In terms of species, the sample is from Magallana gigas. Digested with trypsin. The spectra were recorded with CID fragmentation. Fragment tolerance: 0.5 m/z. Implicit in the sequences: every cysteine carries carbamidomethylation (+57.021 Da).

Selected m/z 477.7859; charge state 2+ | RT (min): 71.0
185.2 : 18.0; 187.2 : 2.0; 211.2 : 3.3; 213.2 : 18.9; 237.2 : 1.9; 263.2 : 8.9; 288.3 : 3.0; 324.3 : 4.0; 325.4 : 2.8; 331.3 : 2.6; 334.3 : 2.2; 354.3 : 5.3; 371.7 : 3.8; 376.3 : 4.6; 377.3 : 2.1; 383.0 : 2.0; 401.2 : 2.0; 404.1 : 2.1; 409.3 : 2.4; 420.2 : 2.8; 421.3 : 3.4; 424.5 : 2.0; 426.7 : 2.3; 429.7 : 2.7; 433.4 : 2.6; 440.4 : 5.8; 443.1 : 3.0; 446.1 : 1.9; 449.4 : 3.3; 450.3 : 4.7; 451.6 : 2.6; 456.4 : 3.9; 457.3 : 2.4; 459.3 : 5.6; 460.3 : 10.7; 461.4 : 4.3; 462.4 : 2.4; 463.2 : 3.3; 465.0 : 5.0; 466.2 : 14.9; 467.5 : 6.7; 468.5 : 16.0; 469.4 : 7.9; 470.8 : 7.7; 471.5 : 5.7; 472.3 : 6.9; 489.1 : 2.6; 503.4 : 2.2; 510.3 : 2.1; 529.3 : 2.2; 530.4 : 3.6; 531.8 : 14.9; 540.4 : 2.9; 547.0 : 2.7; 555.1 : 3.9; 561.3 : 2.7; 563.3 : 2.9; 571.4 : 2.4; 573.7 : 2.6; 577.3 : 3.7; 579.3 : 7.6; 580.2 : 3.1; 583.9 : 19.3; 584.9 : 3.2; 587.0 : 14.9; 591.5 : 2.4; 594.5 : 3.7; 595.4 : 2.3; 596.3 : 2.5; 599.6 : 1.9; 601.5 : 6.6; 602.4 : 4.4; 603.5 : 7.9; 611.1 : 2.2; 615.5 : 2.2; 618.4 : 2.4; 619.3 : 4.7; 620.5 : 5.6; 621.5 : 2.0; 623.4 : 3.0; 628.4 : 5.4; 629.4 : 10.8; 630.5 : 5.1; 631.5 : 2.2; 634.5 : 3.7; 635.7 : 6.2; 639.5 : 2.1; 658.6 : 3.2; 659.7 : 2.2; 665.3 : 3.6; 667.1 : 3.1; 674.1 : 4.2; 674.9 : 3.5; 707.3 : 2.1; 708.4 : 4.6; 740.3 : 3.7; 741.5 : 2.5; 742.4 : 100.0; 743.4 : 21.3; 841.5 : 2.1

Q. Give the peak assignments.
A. 409.3: y3, 466.2: y4, 579.3: y5, 742.4: y6, 841.5: y7, 213.2: b2, 376.3: b3, 185.2: a2, 468.5: precursor-18^2+, 580.2: y5 iso1, 743.4: y6 iso1

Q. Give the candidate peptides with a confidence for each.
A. LVYIGYVK (98%)

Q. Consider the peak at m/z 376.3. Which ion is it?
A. m/z 376.3 is labelled b3, which refers to the first 3 residues (LVY), charge 1+.

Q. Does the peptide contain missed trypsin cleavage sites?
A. No site was missed.

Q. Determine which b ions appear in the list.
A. b2 and b3.

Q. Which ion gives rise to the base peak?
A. The identity of the m/z 742.4 peak is y6: the last 6 residues (YIGYVK), charge 1+.